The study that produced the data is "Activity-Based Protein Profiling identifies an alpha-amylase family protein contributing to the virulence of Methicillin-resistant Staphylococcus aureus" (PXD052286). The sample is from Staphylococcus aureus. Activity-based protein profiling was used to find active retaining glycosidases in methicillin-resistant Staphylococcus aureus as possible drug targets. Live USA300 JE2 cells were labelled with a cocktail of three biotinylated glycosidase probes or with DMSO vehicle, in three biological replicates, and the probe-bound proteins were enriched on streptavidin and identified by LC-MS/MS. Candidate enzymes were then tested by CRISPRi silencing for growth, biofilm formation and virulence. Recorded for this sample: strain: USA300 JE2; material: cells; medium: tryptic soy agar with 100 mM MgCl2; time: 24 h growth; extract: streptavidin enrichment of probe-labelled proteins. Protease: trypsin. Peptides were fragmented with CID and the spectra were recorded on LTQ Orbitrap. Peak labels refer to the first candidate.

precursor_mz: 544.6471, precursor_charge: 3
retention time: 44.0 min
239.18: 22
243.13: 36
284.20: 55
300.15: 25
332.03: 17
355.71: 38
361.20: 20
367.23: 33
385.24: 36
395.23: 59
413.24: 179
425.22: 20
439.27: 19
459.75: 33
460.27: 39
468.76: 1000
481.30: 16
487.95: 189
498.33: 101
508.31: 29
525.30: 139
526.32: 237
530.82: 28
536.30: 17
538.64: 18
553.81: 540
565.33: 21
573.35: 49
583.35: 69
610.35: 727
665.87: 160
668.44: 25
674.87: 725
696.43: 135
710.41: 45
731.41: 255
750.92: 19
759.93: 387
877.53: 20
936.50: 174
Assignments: y2 (361.20); y3 (460.27); y4 (573.35); y5 (710.41); y5(2+) (355.71); y7 (936.50); y7(2+) (468.76); y8(2+) (525.30); y9(2+) (553.81); y10(2+) (610.35); y11(2+) (674.87); y12(2+) (731.41); y12(3+) (487.95); y13(2+) (759.93); b3 (284.20); b4 (413.24); b5 (526.32); b6 (583.35); b7 (696.43); y7-H2O(2+) (459.75); y11-H2O(2+) (665.87); y13-H2O(2+) (750.92); b4-H2O (395.23); b5-H2O (508.31); b6-H2O (565.33); a4 (385.24); a5 (498.33); a7 (668.44); precursor-H2O(3+) (538.64); internal IE (243.13); internal GIE (300.15); internal HLVW (536.30)
Top candidate: LGIELGIPEHLVWR (99%)
Modified residues: none | Elemental formula: C77H122N20O19 | Theoretical neutral mass: 1630.9195 Da | Error: -0.0 ppm | Bonds covered: 11 of 13 | Protein: GMP synthase [glutamine-hydrolyzing] (guaA, P64296) | Residues: 375-388 | Species: Staphylococcus aureus